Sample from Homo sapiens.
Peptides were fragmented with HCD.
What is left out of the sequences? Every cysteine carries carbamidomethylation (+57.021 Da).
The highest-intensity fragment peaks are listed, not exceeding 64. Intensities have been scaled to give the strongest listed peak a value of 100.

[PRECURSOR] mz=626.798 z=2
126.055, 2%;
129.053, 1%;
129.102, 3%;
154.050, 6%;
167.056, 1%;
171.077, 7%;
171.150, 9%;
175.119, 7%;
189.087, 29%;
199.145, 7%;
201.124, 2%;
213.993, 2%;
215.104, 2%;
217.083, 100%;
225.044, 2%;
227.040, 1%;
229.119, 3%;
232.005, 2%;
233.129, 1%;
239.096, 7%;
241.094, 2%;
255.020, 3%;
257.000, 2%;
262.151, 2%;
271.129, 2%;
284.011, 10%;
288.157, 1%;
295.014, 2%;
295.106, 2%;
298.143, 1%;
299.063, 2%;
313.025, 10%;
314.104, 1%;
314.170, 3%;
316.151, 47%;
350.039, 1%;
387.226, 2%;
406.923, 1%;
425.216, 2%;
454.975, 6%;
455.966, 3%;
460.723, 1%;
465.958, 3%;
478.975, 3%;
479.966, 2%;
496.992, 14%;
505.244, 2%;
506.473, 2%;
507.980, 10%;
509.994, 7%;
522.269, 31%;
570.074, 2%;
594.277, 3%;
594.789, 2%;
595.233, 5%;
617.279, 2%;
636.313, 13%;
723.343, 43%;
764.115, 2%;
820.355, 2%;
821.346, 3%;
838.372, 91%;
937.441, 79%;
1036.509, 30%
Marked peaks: 175.119 = y1+ +R, 262.151 = y2+ +S, 425.216 = y3+ +Y, 522.269 = y4+ +P, 636.313 = y5+ +N, 723.343 = y6+ +S, 838.372 = y7+ +D, 937.441 = y8+ +V, 1036.509 = y9+ +V, 217.083 = b2+ +SE, 316.151 = b3+ +V, 617.279 = b6+ +VDS, 505.244 = y4-NH3+, 820.355 = y7-H2O+, 821.346 = y7-NH3+, 298.143 = b3-H2O+, 189.087 = a2+, 288.157 = a3+, 171.150 = internal VV-CO, 199.145 = internal VV, 201.124 = internal EV-CO, 215.104 = internal VD, 229.119 = internal EV, 314.170 = internal VVD
Sequence: SEVVDSNPYSR [99%]
Mods: none; Theoretical neutral mass: 1251.5731 Da; Explained intensity: 78%; Source protein: Ubiquitin-like modifier-activating enzyme 5 (UBA5, Q9GZZ9); Taxon: Homo sapiens; Observed mass: 1251.581 Da